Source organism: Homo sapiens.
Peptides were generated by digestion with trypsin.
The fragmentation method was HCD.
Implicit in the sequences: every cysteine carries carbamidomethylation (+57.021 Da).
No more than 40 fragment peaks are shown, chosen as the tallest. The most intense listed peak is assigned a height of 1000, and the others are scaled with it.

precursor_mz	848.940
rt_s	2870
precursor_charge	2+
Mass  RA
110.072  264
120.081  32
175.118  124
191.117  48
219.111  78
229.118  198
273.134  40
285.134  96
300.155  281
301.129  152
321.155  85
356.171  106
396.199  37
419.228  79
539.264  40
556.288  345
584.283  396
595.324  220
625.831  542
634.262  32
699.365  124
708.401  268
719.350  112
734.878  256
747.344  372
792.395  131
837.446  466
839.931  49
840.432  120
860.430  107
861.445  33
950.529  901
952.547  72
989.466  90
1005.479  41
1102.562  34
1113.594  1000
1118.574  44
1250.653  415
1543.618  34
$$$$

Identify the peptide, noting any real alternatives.
IDAFHYIQ(deam)LGTVYR, probability 99%

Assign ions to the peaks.
110.07,imm. H
120.08,imm. F
175.12,y(1)
191.12,int(AF-CO)
219.11,int(AF)
229.12,b(2)
273.13,int(HY-CO)
285.13,int(FH)
300.16,b(3)
301.13,int(HY)
321.16,y(2)-NH3
356.17,int(AFH)
419.23,y(7)^2
556.29,a(5)
584.28,b(5)
595.32,y(5)
625.83,y(10)^2
699.37,y(11)^2
708.40,y(6)
719.35,a(6)
734.88,y(12)^2
747.34,b(6)
792.40,y(13)^2
837.45,y(7)
839.93,precursor-H2O^2
840.43,precursor-NH3^2
860.43,b(7)
950.53,y(8)
989.47,b(8)
1102.56,b(9)
1113.59,y(9)
1250.65,y(10)

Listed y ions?
y1, y5, y6, y7, y8, y9, y10, y11, y12 and y13.

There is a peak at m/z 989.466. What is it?
Ion b(8) is the peak at m/z 989.466: the first 8 residues (IDAFHYIQ), charge 1+.

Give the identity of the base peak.
mz=1113.594; ion=y(9); description=the last 9 residues (YIQLGTVYR), charge 1+